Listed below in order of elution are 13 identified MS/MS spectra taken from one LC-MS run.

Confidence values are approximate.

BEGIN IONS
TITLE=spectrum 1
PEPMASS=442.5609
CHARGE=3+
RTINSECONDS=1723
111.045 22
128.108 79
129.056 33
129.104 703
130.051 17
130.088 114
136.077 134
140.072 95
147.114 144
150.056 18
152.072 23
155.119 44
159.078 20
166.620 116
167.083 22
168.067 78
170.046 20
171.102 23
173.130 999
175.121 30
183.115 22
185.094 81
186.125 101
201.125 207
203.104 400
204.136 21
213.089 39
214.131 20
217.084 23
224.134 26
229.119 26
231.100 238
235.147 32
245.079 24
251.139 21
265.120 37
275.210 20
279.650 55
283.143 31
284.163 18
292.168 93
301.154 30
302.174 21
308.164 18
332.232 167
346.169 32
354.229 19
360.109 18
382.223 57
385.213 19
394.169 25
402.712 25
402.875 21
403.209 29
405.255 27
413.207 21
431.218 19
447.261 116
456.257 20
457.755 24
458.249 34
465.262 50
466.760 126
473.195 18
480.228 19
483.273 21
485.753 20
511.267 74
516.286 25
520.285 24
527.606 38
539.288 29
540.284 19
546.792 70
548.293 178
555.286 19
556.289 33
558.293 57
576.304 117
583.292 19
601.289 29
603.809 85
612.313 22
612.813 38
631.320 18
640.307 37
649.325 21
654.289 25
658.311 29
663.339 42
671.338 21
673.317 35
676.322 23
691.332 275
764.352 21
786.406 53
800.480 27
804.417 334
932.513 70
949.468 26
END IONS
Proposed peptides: {"TEYKIDEDGKK": "99%"}
Mods: none | Mass error: +7.4 ppm | Species: Homo sapiens | Observed mass: 1324.661 Da
Peak identities: y1-H2O (129.104) | y1-NH3 (130.088) | immonium Y (136.077) | y1 (147.114) | y3²⁺ (166.620) | int(GK) (186.125) | int(ID-CO) (201.125) | a2 (203.104) | b2-H2O (213.089) | int(DE-CO) (217.084) | y4²⁺ (224.134) | int(ID) (229.119) | b2 (231.100) | int(DE) (245.079) | y2 (275.210) | y5-H2O²⁺ (279.650) | int(YK) (292.168) | int(DGK) (301.154) | y3 (332.232) | y6²⁺ (346.169) | int(DED) (360.109) | y7²⁺ (402.712) | int(YKI) (405.255) | y4 (447.261) | y8-H2O²⁺ (457.755) | y8-NH3²⁺ (458.249) | y8²⁺ (466.760) | int(IDED) (473.195) | y9-H2O²⁺ (539.288) | y9²⁺ (548.293) | y5-H2O (558.293) | y5 (576.304) | y10-H2O²⁺ (603.809) | y10²⁺ (612.813) | prec²⁺ (663.339) | y6-H2O (673.317) | y6 (691.332) | y7-H2O (786.406) | y7 (804.417) | y8 (932.513)

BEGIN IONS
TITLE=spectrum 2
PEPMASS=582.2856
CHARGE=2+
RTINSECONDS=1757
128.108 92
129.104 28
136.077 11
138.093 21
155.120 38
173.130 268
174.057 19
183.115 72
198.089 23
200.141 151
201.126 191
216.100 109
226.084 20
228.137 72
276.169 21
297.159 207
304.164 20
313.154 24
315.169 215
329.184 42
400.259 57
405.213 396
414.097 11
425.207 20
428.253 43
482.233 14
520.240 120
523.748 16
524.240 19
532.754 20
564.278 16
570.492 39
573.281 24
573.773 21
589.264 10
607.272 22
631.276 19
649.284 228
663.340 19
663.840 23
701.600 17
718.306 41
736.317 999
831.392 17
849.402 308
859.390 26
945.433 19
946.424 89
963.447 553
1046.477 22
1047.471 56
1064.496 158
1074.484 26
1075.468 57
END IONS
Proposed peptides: {"VTNLSEDTRE": "99%"}
Mods: none | Mass error: +8.6 ppm | Species: Homo sapiens | Observed mass: 1162.557 Da
Peak identities: a2 (173.130) | b2-H2O (183.115) | int(TN-H2O) (198.089) | int(NL-CO) (200.141) | b2 (201.126) | int(TN) (216.100) | int(NL) (228.137) | b3-H2O (297.159) | y2 (304.164) | b3 (315.169) | int(TNL) (329.184) | a4 (400.259) | y3 (405.213) | y7²⁺ (425.207) | b4 (428.253) | y4 (520.240) | y9-H2O²⁺ (523.748) | y9-NH3²⁺ (524.240) | y9²⁺ (532.754) | prec-H2O²⁺ (573.281) | prec-NH3²⁺ (573.773) | y5-H2O (631.276) | y5 (649.284) | y6-H2O (718.306) | y6 (736.317) | y7-H2O (831.392) | y7 (849.402) | y8-H2O (945.433) | y8-NH3 (946.424) | y8 (963.447) | y9-H2O (1046.477) | y9-NH3 (1047.471) | y9 (1064.496)

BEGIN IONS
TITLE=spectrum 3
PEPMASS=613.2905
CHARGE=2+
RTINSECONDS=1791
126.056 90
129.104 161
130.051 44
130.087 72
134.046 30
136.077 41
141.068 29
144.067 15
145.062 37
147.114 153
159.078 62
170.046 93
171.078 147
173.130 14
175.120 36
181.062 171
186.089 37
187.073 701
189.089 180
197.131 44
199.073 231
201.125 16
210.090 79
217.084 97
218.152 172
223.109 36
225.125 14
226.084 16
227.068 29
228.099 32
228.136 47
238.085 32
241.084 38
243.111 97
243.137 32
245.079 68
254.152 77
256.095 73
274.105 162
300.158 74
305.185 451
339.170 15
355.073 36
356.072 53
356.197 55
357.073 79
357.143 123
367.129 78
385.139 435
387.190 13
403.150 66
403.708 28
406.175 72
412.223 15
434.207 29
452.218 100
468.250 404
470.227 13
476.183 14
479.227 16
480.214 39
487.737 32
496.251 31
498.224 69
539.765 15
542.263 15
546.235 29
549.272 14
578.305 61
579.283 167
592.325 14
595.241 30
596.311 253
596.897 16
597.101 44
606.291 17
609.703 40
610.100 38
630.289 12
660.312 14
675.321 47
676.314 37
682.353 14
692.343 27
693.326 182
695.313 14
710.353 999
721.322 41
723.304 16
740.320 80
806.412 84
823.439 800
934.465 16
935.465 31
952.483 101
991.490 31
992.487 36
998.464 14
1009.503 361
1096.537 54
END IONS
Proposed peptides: {"ESGELNQYSAK": "99%"}
Mods: none | Mass error: +3.4 ppm | Species: Homo sapiens | Observed mass: 1224.566 Da
Peak identities: y1-H2O (129.104) | y1-NH3 (130.087) | immonium Y (136.077) | int(SA-H2O) (141.068) | int(SG) (145.062) | y1 (147.114) | int(SA) (159.078) | int(GE) (187.073) | a2 (189.089) | b2-H2O (199.073) | y2-NH3 (201.125) | b2 (217.084) | y2 (218.152) | int(EL-H2O) (225.125) | int(LN) (228.136) | int(NQ) (243.111) | int(EL) (243.137) | b3-H2O (256.095) | b3 (274.105) | int(GEL) (300.158) | y3 (305.185) | int(LNQ) (356.197) | b4-H2O (385.139) | int(SGEL) (387.190) | b4 (403.150) | y7-NH3²⁺ (403.708) | int(NQY) (406.175) | y7²⁺ (412.223) | y4 (468.250) | y9-H2O²⁺ (496.251) | b5-H2O (498.224) | y10-H2O²⁺ (539.765) | y5-H2O (578.305) | y5-NH3 (579.283) | y5 (596.311) | y6-H2O (692.343) | y6-NH3 (693.326) | y6 (710.353) | y7-NH3 (806.412) | y7 (823.439) | y8-H2O (934.465) | y8 (952.483) | y9-H2O (991.490) | y9-H2O 13C (992.487) | y9 (1009.503) | y10 (1096.537)

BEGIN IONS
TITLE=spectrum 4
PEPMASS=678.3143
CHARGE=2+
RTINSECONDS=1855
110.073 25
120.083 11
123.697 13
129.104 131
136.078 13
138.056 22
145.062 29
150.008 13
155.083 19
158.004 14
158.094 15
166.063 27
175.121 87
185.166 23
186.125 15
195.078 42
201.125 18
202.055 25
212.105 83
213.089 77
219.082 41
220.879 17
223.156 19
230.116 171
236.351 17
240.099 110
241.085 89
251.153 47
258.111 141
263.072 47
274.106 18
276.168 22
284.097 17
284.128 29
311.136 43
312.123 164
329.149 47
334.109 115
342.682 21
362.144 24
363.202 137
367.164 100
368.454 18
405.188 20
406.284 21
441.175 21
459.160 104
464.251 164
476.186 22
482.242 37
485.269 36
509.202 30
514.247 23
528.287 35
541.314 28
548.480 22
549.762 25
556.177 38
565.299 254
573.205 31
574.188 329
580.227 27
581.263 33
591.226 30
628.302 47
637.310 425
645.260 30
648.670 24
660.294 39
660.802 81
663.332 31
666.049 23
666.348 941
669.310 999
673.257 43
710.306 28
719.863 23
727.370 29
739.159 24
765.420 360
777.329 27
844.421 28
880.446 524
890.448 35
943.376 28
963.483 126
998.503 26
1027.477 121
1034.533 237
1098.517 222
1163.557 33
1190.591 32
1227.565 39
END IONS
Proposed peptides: {"QEAM[+15.9949]DVTTTSTR": "99%"}
Mods: oxidation on M4 | Mass error: +7.8 ppm | Species: Homo sapiens | Observed mass: 1354.614 Da
Peak identities: y1-NH3 (158.094) | y1 (175.121) | int(VT) (201.125) | int(AM[+15.9949]) (219.082) | a2 (230.116) | b2-H2O (240.099) | b2-NH3 (241.085) | b2 (258.111) | int(M[+15.9949]D) (263.072) | y2 (276.168) | b3-H2O (311.136) | b3-NH3 (312.123) | b3 (329.149) | int(AM[+15.9949]D) (334.109) | int(M[+15.9949]DV) (362.144) | y3 (363.202) | b4-NH3 (459.160) | y4 (464.251) | b4 (476.186) | y9-CH4SO²⁺ (482.242) | y9²⁺ (514.247) | y10²⁺ (549.762) | y5 (565.299) | b5-H2O (573.205) | b5-NH3 (574.188) | y6 (666.348) | prec-H2O²⁺ (669.310) | b6-NH3 (673.257) | y7 (765.420) | y8 (880.446) | y9-CH4SO (963.483) | y9 (1027.477) | y10 (1098.517) | y11 (1227.565)

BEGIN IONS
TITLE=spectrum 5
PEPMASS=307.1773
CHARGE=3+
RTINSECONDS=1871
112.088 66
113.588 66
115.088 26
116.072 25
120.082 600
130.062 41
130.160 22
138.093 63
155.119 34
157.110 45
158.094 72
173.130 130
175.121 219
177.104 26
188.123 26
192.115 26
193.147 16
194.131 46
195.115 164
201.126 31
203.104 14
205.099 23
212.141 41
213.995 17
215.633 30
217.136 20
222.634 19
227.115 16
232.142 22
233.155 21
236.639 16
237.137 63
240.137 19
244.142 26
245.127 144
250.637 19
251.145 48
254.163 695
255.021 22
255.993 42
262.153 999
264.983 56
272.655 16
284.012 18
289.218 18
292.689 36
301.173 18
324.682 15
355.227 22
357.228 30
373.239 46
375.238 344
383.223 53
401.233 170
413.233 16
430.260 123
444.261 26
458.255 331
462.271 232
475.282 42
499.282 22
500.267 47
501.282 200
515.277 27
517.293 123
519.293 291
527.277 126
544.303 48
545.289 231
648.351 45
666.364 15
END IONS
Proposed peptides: {"RPFGSISR": "99%"}
Mods: none | Mass error: +7.1 ppm | Species: Homo sapiens | Observed mass: 918.510 Da
Peak identities: immonium R-NH3 (112.088) | immonium F (120.082) | y1-H2O (157.110) | y1-NH3 (158.094) | int(SI-CO) (173.130) | y1 (175.121) | int(FG-CO) (177.104) | y3²⁺ (188.123) | b3-H2O²⁺ (192.115) | int(SI) (201.126) | int(FG) (205.099) | y4-H2O²⁺ (222.634) | b2-NH3 (237.137) | y2-H2O (244.142) | y2-NH3 (245.127) | y5-H2O²⁺ (251.145) | b2 (254.163) | y2 (262.153) | prec-H2O³⁺ (301.173) | y6-H2O²⁺ (324.682) | y3-H2O (357.228) | a3 (373.239) | y3 (375.238) | b3-H2O (383.223) | b3 (401.233) | a4 (430.260) | y4-H2O (444.261) | b4 (458.255) | y4 (462.271) | y5-H2O (501.282) | a5 (517.293) | y5 (519.293) | b5-H2O (527.277) | b5 (545.289) | y6-H2O (648.351) | y6 (666.364)

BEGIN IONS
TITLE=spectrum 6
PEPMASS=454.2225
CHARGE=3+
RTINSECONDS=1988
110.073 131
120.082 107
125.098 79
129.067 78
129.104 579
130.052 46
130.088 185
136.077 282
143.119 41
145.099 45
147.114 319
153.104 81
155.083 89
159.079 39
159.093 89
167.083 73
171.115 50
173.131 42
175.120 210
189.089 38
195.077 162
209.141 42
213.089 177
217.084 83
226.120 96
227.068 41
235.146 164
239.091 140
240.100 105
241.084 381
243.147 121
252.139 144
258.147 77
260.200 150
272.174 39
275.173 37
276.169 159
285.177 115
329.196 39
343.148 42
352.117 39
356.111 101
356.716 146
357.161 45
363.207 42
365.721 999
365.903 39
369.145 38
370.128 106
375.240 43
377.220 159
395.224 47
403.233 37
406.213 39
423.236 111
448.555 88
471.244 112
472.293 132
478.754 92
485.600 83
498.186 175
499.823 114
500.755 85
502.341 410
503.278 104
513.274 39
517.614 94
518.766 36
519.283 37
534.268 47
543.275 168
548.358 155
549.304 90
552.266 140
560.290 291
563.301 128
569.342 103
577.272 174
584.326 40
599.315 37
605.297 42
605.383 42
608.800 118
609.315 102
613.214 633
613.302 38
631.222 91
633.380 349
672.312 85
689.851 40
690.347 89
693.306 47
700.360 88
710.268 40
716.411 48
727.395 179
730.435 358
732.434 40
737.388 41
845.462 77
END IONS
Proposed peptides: {"QEEEDPMNKLK": "99%"}
Mods: none | Mass error: +8.5 ppm | Species: Homo sapiens | Observed mass: 1359.646 Da
Peak identities: y1-H2O (129.104) | y1-NH3 (130.088) | y1 (147.114) | b2-H2O (240.100) | b2-NH3 (241.084) | y2 (260.200) | int(PMN) (343.148) | y6²⁺ (365.721) | b3-H2O (369.145) | b3-NH3 (370.128) | y7²⁺ (423.236) | int(PMNK) (471.244) | y8-H2O²⁺ (478.754) | b4-H2O (498.186) | y4 (502.341) | y9-H2O²⁺ (543.275) | int(PMNKL) (584.326) | b5-H2O (613.214) | b5 (631.222) | y5 (633.380) | b6-H2O (710.268) | y6 (730.435) | y7 (845.462)

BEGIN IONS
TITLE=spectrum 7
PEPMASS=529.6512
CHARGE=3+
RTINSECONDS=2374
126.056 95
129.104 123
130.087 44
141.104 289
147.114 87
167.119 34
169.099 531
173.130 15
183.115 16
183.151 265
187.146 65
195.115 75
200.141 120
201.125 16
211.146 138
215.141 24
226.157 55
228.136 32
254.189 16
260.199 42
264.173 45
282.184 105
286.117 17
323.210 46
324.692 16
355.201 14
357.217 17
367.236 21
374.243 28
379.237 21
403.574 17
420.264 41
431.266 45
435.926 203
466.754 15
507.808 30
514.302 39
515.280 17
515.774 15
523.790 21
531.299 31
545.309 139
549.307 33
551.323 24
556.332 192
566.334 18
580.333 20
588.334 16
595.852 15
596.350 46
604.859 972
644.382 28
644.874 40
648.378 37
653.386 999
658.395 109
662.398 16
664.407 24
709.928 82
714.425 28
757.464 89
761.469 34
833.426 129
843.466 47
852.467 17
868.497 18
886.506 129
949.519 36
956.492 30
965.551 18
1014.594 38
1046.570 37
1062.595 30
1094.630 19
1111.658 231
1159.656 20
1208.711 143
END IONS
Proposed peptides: {"APLPPPKEVINGNIK": "99%"}
Mods: none | Mass error: +7.9 ppm | Species: Homo sapiens | Observed mass: 1585.932 Da
Peak identities: y1-H2O (129.104) | y1-NH3 (130.087) | a2 (141.104) | y1 (147.114) | int(PP-CO) (167.119) | b2 (169.099) | int(PL-CO) (183.151) | int(PP) (195.115) | int(IN-CO) (200.141) | int(PL) (211.146) | int(PK) (226.157) | int(IN) (228.136) | a3 (254.189) | y2 (260.199) | b3-H2O (264.173) | b3 (282.184) | int(NGN) (286.117) | int(PPK) (323.210) | int(PKE) (355.201) | y3-NH3 (357.217) | y3 (374.243) | b4 (379.237) | int(PPPK) (420.264) | y4 (431.266) | y12³⁺ (435.926) | y9²⁺ (507.808) | y5 (545.309) | int(PPPKE) (549.307) | int(PPKEV) (551.323) | y10²⁺ (556.332) | y11-H2O²⁺ (595.852) | y11-NH3²⁺ (596.350) | y11²⁺ (604.859) | y12-H2O²⁺ (644.382) | y12-NH3²⁺ (644.874) | int(PPPKEV) (648.378) | y12²⁺ (653.386) | y6 (658.395) | int(PPKEVI) (664.407) | y13²⁺ (709.928) | y7 (757.464) | y8-H2O (868.497) | y8 (886.506) | y9 (1014.594) | y10-NH3 (1094.630) | y10 (1111.658) | y11 (1208.711)

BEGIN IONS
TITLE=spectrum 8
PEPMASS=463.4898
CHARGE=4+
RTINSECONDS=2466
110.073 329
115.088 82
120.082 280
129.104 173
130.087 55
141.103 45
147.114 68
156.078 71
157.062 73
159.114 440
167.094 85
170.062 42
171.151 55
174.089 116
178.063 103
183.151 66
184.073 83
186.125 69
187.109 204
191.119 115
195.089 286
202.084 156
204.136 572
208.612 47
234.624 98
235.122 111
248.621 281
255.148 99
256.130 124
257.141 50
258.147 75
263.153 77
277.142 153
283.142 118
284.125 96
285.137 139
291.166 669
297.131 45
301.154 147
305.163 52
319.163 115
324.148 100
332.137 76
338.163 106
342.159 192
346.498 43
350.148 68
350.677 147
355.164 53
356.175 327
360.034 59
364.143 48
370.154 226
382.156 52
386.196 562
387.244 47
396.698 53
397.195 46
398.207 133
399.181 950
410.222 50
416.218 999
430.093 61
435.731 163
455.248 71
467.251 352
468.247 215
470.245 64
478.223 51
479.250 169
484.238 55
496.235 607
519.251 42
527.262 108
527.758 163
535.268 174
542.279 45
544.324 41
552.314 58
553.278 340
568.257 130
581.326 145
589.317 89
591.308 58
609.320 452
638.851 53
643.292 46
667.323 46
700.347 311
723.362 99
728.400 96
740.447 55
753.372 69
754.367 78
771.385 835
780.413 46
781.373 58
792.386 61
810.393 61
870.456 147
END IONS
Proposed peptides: {"[+43.0058]-KGHFGPINSVAFHPDGK": "99%"}
Mods: carbamylation on the N-terminus | Mass error: +4.2 ppm | Species: Homo sapiens | Observed mass: 1849.930 Da
Peak identities: immonium H (110.073) | immonium F (120.082) | y1-H2O (129.104) | y1-NH3 (130.087) | y1 (147.114) | int(GH-CO) (167.094) | int(NS-CO) (174.089) | int(NS-H2O) (184.073) | y2-H2O (186.125) | y2-NH3 (187.109) | int(GH) (195.089) | int(NS) (202.084) | y2 (204.136) | y4²⁺ (208.612) | int(HP) (235.122) | b4-NH3²⁺ (248.621) | int(HF-CO) (257.141) | int(SVA) (258.147) | y5²⁺ (277.142) | int(HF) (285.137) | y3-H2O (301.154) | y3 (319.163) | int(GHF) (342.159) | int(HPD) (350.148) | y6²⁺ (350.677) | int(AFH) (356.175) | y7²⁺ (386.196) | y4-H2O (398.207) | int(GHFG) (399.181) | y4 (416.218) | y8²⁺ (435.731) | int(VAFH) (455.248) | y9-H2O²⁺ (470.245) | y9²⁺ (479.250) | b4-NH3 (496.235) | y10-H2O²⁺ (527.262) | y10-NH3²⁺ (527.758) | y5-H2O (535.268) | y5 (553.278) | y6 (700.347) | y7-H2O (753.372) | y7 (771.385) | y8 (870.456)

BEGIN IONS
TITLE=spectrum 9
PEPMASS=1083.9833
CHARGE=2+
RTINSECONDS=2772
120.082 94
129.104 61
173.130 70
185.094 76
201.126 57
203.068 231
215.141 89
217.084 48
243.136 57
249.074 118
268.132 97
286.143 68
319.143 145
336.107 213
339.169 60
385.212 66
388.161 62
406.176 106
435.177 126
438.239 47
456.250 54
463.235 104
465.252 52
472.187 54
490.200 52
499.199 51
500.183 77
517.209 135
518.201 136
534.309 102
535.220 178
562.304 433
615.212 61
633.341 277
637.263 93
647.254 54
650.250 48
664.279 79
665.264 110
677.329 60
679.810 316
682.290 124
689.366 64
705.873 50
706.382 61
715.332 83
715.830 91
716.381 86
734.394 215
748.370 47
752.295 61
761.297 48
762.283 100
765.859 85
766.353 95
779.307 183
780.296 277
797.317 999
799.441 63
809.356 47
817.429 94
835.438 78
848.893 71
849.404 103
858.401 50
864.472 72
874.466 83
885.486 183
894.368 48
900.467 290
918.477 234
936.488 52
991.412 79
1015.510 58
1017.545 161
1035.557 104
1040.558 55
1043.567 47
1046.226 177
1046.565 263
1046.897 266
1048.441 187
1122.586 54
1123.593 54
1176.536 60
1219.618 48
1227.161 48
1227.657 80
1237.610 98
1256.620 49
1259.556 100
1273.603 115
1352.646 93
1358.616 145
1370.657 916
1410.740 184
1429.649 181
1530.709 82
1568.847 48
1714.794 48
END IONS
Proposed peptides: {"FGNSEFDPPGPNVATTTVSDD": "99%"}
Mods: none | Mass error: +6.1 ppm | Species: Homo sapiens | Observed mass: 2165.952 Da
Peak identities: immonium F (120.082) | int(TV-CO) (173.130) | int(TV) (201.126) | int(SD) (203.068) | int(SE) (217.084) | y2 (249.074) | b3 (319.143) | y3 (336.107) | b4-H2O (388.161) | b4 (406.176) | y4 (435.177) | int(PPGPN) (463.235) | int(PGPNV) (465.252) | b5-H2O (517.209) | b5 (535.220) | int(PPGPNV) (562.304) | b6-H2O (664.279) | b6-NH3 (665.264) | b6 (682.290) | b7-H2O (779.307) | b7-NH3 (780.296) | b7 (797.317) | y8 (809.356) | b8 (894.368) | b10 (1048.441) | y12 (1176.536) | b12 (1259.556) | y13 (1273.603) | y14-H2O (1352.646) | b13 (1358.616) | y14 (1370.657) | b14 (1429.649) | b15 (1530.709) | b17-H2O (1714.794)

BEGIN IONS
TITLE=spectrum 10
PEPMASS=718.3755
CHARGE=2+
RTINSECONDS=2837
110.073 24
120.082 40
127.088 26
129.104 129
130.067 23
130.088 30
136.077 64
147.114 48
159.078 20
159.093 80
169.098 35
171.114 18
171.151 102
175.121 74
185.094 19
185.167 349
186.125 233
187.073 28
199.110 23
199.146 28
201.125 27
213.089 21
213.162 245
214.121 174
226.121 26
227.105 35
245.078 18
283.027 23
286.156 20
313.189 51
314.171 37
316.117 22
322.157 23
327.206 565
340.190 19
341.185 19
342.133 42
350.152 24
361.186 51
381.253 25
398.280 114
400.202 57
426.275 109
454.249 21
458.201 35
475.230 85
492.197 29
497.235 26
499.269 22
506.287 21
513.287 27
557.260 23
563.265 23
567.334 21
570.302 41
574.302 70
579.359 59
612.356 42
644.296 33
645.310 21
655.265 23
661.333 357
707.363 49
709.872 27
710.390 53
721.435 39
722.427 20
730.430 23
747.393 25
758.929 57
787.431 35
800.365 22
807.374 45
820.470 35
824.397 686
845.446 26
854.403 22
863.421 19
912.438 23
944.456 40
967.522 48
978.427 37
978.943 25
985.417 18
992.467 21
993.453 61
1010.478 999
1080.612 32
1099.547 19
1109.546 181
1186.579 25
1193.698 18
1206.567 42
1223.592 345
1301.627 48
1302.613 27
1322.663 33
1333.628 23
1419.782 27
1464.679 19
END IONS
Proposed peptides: {"IVNVWYSVNGER": "99%"}
Mods: none | Mass error: +7.6 ppm | Species: Homo sapiens | Observed mass: 1434.736 Da
Peak identities: immonium Y (136.077) | int(GE-CO) (159.078) | immonium W (159.093) | y1 (175.121) | a2 (185.167) | int(VN-CO) (186.125) | int(GE) (187.073) | b2 (213.162) | int(VN) (214.121) | y2-H2O (286.156) | int(VNV) (313.189) | int(WY-CO) (322.157) | b3 (327.206) | int(WY) (350.152) | y3 (361.186) | a4 (398.280) | int(NVW) (400.202) | b4 (426.275) | y4-NH3 (458.201) | y4 (475.230) | y8-NH3²⁺ (497.235) | int(VNVW) (499.269) | int(NVWY) (563.265) | y5 (574.302) | b5 (612.356) | y6 (661.333) | y7-NH3 (807.374) | y7 (824.397) | y8-H2O (992.467) | y8-NH3 (993.453) | y8 (1010.478) | y9 (1109.546) | y10-NH3 (1206.567) | y10 (1223.592) | y11 (1322.663)

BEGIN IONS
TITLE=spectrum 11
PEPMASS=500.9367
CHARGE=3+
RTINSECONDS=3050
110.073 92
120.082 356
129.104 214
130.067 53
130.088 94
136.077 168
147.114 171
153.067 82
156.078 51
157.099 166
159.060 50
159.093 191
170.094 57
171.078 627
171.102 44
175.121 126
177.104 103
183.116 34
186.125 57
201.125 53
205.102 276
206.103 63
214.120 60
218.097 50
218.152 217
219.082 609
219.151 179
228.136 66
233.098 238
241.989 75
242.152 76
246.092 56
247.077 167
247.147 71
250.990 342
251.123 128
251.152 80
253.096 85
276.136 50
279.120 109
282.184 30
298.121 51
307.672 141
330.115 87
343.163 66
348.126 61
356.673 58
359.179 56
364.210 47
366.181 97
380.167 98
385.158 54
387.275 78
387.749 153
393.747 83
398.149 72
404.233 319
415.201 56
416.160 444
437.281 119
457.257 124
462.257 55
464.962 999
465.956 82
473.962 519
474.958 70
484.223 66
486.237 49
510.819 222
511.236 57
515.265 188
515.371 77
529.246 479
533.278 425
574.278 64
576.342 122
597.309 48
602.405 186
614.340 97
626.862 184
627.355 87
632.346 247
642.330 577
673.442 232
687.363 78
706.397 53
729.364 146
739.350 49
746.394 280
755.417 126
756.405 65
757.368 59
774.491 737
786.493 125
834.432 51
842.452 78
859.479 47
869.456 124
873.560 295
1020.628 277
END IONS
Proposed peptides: {"YDHLILNVEWAK": "99%"}
Mods: none | Mass error: +7.3 ppm | Species: Homo sapiens | Observed mass: 1499.788 Da
Peak identities: immonium H (110.073) | y1-H2O (129.104) | y1-NH3 (130.088) | immonium Y (136.077) | y1 (147.114) | immonium W (159.093) | y2-NH3 (201.125) | y2 (218.152) | y5-H2O²⁺ (307.672) | int(NVE) (343.163) | int(DHL) (366.181) | b3-H2O (398.149) | y3 (404.233) | int(VEW) (415.201) | b3 (416.160) | int(VEWA) (486.237) | b4-H2O (511.236) | y4-H2O (515.265) | b4 (529.246) | y4 (533.278) | y5-H2O (614.340) | y5 (632.346) | b5 (642.330) | y6-NH3 (729.364) | y6 (746.394) | b6 (755.417) | y7-NH3 (842.452) | y7 (859.479) | b7 (869.456)

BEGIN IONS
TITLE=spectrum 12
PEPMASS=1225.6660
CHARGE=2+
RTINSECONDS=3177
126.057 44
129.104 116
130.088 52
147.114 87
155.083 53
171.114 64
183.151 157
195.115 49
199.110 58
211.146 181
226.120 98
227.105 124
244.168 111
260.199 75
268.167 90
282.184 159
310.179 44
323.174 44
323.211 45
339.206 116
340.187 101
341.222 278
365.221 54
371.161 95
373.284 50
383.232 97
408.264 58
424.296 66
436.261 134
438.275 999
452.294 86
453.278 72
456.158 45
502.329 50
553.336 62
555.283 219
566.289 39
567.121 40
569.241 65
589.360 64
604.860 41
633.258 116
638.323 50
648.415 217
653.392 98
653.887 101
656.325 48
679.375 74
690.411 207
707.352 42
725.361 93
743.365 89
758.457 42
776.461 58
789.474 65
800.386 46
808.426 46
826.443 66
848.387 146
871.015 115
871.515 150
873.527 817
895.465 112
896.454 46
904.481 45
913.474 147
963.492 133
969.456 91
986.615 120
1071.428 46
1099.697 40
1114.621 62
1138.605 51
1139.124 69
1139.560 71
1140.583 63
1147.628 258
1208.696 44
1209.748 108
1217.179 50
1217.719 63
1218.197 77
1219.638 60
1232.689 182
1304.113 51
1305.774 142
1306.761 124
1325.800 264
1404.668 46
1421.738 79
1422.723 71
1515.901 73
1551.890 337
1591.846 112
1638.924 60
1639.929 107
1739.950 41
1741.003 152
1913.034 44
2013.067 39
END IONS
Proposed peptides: {"[+43.0058]-IPLATGDTSPEPELLPGAPLPPPK": "99%"}
Mods: carbamylation on the N-terminus | Mass error: +2.9 ppm | Species: Homo sapiens | Observed mass: 2449.317 Da
Peak identities: a1 (129.104) | y1-NH3 (130.088) | y1 (147.114) | int(PGA) (226.120) | y2 (244.168) | int(LPG) (268.167) | int(PLA) (282.184) | int(PGAP) (323.174) | y3-H2O (323.211) | int(LPGA) (339.206) | int(PEL) (340.187) | y3 (341.222) | int(PLAT) (383.232) | int(PGAPL) (436.261) | b4 (438.275) | int(PELL) (453.278) | int(PLATGD) (555.283) | int(PEPEL) (566.289) | y6 (648.415) | int(PEPELL) (679.375) | y9 (873.527) | y10 (986.615) | y11 (1099.697) | y23-NH3²⁺ (1139.124) | y23²⁺ (1147.628) | y13 (1325.800) | y15 (1551.890) | y16 (1638.924) | y16 13C (1639.929) | b20 (2013.067)

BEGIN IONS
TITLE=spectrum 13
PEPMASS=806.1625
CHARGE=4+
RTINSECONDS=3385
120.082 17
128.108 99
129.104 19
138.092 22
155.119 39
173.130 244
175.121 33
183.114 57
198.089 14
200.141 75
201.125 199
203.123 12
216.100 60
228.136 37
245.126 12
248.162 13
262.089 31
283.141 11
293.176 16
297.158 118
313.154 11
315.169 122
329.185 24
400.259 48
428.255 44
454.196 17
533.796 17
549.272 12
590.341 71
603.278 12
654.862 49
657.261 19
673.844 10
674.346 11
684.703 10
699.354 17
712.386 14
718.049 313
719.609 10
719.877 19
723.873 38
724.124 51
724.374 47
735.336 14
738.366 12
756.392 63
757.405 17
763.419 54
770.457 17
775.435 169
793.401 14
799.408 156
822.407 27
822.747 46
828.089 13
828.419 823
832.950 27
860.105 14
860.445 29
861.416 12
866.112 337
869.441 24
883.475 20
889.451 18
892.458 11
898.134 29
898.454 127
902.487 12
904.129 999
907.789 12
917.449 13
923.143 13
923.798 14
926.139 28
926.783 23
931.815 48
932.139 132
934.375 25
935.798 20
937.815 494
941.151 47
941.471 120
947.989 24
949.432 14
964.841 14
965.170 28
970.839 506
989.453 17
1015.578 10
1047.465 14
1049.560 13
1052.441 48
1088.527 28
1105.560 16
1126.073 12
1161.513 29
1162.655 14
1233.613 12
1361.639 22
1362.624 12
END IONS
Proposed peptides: {"[+42.0106]-IRVTNLSEDTRETDLQELFRPFGSISR": "90%"}
Mods: acetylation on the N-terminus | Mass error: -8.3 ppm | Species: Homo sapiens | Observed mass: 3220.621 Da
Peak identities: immonium F (120.082) | a1 (128.108) | int(VT-CO) (173.130) | y1 (175.121) | int(VT-H2O) (183.114) | int(TN-H2O) (198.089) | int(NL-CO) (200.141) | int(VT) (201.125) | int(TN) (216.100) | int(NL) (228.136) | y2-NH3 (245.126) | int(VTN-H2O) (297.158) | int(VTN) (315.169) | int(TNL) (329.185) | int(VTNL) (428.255) | y9²⁺ (533.796) | y10²⁺ (590.341) | y11²⁺ (654.862) | y18³⁺ (718.049) | b12-H2O²⁺ (719.877) | y19³⁺ (756.392) | y7 (763.419) | y13²⁺ (775.435) | y20³⁺ (799.408) | y21³⁺ (828.419) | y14²⁺ (832.950) | y22³⁺ (866.112) | y15²⁺ (883.475) | y8-NH3 (902.487) | y23³⁺ (904.129) | y24³⁺ (937.815) | y16²⁺ (947.989) | y25³⁺ (970.839) | y9-NH3 (1049.560) | y10-NH3 (1162.655) | y21-NH3²⁺ (1233.613)

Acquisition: Sample from Homo sapiens. Fragmentation technique: HCD.